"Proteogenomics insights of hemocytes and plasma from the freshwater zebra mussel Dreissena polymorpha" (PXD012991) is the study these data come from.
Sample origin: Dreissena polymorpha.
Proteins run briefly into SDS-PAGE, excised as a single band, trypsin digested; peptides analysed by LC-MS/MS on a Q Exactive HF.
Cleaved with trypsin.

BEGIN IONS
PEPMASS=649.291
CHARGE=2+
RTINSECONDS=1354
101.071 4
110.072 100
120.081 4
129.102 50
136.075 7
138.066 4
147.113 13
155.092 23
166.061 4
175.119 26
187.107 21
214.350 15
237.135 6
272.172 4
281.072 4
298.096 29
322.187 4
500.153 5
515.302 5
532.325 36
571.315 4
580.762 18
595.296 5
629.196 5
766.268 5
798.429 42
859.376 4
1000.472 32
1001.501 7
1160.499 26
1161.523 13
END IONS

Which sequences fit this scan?
HC(+57.02)SDHEPLFR
Match confidence: 0.99

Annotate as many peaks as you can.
{"110.072": "imm H", "120.081": "imm F", "175.119": "y(1)+", "298.096": "b(2)+", "322.187": "y(2)+", "500.153": "b(4)+", "515.302": "y(4)-NH3+", "532.325": "y(4)+", "580.762": "y(9)++", "766.268": "b(6)+", "798.429": "y(6)+", "1000.472": "y(8)+", "1160.499": "y(9)+"}

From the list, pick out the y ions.
y1, y2, y4, y6, y8 and y9.

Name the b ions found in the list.
b2, b4 and b6.

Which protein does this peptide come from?
Xaa-Pro dipeptidase (DPMN_175637, A0A9D4IG83), residues 58 to 67.